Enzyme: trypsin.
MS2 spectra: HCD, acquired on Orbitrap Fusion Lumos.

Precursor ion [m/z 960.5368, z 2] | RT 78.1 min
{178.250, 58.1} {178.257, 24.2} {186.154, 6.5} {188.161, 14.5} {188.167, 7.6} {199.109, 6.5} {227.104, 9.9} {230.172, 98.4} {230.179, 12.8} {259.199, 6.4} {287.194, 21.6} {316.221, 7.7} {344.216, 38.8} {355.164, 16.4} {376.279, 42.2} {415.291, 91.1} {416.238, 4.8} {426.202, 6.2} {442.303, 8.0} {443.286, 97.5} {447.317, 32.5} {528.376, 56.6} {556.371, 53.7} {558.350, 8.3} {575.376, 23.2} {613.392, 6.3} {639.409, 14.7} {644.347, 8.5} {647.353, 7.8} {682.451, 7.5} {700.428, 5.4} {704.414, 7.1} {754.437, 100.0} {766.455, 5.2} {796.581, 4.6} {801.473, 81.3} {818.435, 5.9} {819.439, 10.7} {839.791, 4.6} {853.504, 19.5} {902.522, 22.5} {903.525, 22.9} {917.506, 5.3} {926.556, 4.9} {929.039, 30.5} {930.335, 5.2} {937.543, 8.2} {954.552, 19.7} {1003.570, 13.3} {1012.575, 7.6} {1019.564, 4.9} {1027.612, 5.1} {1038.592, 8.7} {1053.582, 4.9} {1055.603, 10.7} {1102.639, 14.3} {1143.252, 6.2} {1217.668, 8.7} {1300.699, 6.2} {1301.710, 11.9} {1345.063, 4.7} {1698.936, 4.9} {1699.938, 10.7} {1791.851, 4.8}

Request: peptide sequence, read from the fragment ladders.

The precursor at m/z 960.5368 with charge 2+ has a neutral mass of 1919.059 Da.

y ladder, starting at 19.018 for water plus a proton, read from the C-terminus:
y1 376.279: +357.261 = K(+229.16)
y2 447.317: +71.038 = A
y3 575.376: +128.059 = Q
y4 704.414: +129.038 = E
y5 801.473: +97.059 = P
y6 902.522: +101.049 = T
y7 1003.570: +101.048 = T
y8 1102.639: +99.069 = V
y9 1217.668: +115.029 = D
Interval from the last y ion to the full peptide (MH+): 702.40 = an unread stretch

Starting from a proton (1.007), the b series reads from the N-terminus:
b1 287.194: +286.187 = G with the terminal +229.16
b2 344.216: +57.022 = G
b3 443.286: +99.070 = V
b4 556.371: +113.085 = L/I
b6 818.435: +262.064 = a gap, perhaps D + M(+15.99), or M + M
b7 917.506: +99.071 = V

b 556.371 plus y 1217.668 differs from the neutral mass plus two protons by 147.03 = M(+15.99)

The peptide that matches is (+229.16)-GGVIM(+15.99)DVTTPEQAK(+229.16), with a calculated mass of 1919.044 Da. Caveat: nothing in these steps tells L from I.

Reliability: secure
Assignments: int(TP) 199.109, int(PE) 227.104, cleaved tag 230.172, a1 259.199, b1 287.194, a2 316.221, b2 344.216, int(PEQ) 355.164, y1 376.279, a3 415.291, int(PEQA) 426.202, b3 443.286, y2 447.317, a4 528.376, b4 556.371, y3-17 558.350, y3 575.376, b5-64 639.409, y4 704.414, b6-64 754.437, y5 801.473, b6 818.435, b7-64 853.504, y6 902.522, y6 iso1 903.525, b7 917.506, b8-64 954.552, y7 1003.570, b9-64 1055.603, y8 1102.639, y9 1217.668, y10-64 1300.699